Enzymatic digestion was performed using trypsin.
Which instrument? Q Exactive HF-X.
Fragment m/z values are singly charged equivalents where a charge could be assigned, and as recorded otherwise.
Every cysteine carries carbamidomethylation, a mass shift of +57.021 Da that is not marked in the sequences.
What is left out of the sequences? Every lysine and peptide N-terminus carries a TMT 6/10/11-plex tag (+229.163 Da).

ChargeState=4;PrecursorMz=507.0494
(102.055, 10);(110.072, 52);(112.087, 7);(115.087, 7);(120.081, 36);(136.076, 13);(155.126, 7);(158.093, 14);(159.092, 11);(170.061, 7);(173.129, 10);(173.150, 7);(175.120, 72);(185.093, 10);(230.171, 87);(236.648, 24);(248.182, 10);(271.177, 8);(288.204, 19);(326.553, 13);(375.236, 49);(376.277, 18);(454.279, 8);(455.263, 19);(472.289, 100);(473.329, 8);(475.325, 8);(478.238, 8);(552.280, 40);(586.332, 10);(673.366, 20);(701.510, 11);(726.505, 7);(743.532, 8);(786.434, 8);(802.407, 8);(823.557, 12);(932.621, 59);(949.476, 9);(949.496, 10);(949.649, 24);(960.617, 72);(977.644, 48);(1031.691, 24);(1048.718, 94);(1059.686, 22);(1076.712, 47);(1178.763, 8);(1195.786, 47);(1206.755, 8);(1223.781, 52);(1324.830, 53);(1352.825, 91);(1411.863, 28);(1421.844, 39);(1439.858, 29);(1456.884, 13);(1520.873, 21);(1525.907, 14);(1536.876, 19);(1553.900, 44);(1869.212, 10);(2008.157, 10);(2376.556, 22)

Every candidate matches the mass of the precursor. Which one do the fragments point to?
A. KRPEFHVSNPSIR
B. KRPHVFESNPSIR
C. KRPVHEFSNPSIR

B, peptide KRPHVFESNPSIR. The number of matched b and y ions is 11 for A, 17 for B and 13 for C.

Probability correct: 99%
Interpreted peaks:
472.289: y4
1048.718: a5
1352.825: b7
230.171: tag ion
960.617: b4-NH3
175.120: y1
1324.830: a7
110.072: immonium H
1223.781: b6
375.236: y3
977.644: b4
1076.712: b5
1195.786: a6
1553.900: b9
1421.844: b8-H2O
120.081: immonium F
1439.858: b8
1411.863: a8
949.649: a4
236.648: y4++
1059.686: b5-NH3
673.366: y6
455.263: y4-NH3
1536.876: b9-NH3
288.204: y2
158.093: y1-NH3
1525.907: a9
326.553: b4+++
823.557: b3-NH3
185.093: PS internal
102.055: immonium E
586.332: y5
949.476: y8
454.279: y4-H2O
802.407: y7
271.177: y2-NH3
1206.755: b6-NH3
743.532: b2
726.505: b2-NH3
112.087: immonium R-NH3